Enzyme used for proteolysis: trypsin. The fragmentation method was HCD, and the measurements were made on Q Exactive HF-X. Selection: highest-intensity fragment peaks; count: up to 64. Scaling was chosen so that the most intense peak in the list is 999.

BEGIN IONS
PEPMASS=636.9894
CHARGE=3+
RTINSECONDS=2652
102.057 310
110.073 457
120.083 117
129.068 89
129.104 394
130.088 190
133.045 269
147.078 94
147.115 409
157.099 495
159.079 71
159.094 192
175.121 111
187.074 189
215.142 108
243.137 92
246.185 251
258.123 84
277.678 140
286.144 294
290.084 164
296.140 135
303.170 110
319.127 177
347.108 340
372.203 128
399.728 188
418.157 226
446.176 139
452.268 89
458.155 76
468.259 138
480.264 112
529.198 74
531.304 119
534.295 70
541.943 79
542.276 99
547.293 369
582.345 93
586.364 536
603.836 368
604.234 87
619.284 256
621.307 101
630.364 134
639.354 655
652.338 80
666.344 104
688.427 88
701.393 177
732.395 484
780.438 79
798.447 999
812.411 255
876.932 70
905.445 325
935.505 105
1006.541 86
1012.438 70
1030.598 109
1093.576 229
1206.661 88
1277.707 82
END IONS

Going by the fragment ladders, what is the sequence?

The precursor appears at m/z 636.9894 with charge 3+; its neutral mass is 1907.946 Da.

y ladder, read from the C-terminal end, beginning with water plus a proton (19.018):
y1 147.115: +128.097 = K
y2 246.185: +99.070 = V
y 586.364: +340.179 = a gap of unknown composition
y 701.393: +115.029 = perhaps D
y 798.447: +97.054 = P
y 935.505: +137.058 = H
y 1006.541: +71.036 = A
y 1093.576: +87.035 = S
y 1206.661: +113.085 = L/I
y 1277.707: +71.046 = A
Going from the last y ion to the whole peptide (MH+): 631.25 = a gap of unknown composition

b series | from N-terminus | start H+ (1.007):
b 157.099: +156.092 = a gap that fits R, or G + V (order open)
b 286.144: +129.045 = E
b 446.176: +160.032 = C(+57.02)

Across the two ladders, b 446.176 to the complement of y 1277.707: 186.08 = W

Reading, N- to C-terminus: [gap 156.092]EC[Carbamidomethyl]WALSAHP[gap 115.029][gap 340.179]VK (unresolved stretches are given as masses). Any L could be I.

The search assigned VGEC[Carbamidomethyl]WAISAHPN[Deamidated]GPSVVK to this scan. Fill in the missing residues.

- VG: calculated 156.090, observed 156.092
- N[Deamidated]: calculated 115.027, observed 115.029
- GPSV: calculated 340.175, observed 340.179
Calculated mass 1907.920 Da; observed 1907.946 Da.

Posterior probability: 99%
Assignments:
- 147.115: y1
- 246.185: y2
- 586.364: y6
- 701.393: y7
- 798.447: y8
- 399.728: y8^2
- 935.505: y9
- 468.259: y9^2
- 1006.541: y10
- 1093.576: y11
- 547.293: y11^2
- 1206.661: y12
- 603.836: y12^2
- 1277.707: y13
- 639.354: y13^2
- 732.395: y14^2
- 812.411: y15^2
- 541.943: y15^3
- 876.932: y16^2
- 905.445: y17^2
- 157.099: b2
- 286.144: b3
- 446.176: b4
- 130.088: y1-NH3
- 780.438: y8-H2O
- 129.104: a2
- 159.079: int(SA)
- 187.074: int(GE)
- 290.084: int(EC[Carbamidomethyl])
- 296.140: int(SAH)
- 347.108: int(GEC[Carbamidomethyl])
- 418.157: int(C[Carbamidomethyl]WA)
- 102.057: imm E
- 110.073: imm H
- 133.045: imm C(cam)
- 159.094: imm W
- 542.276: y15^3 M+1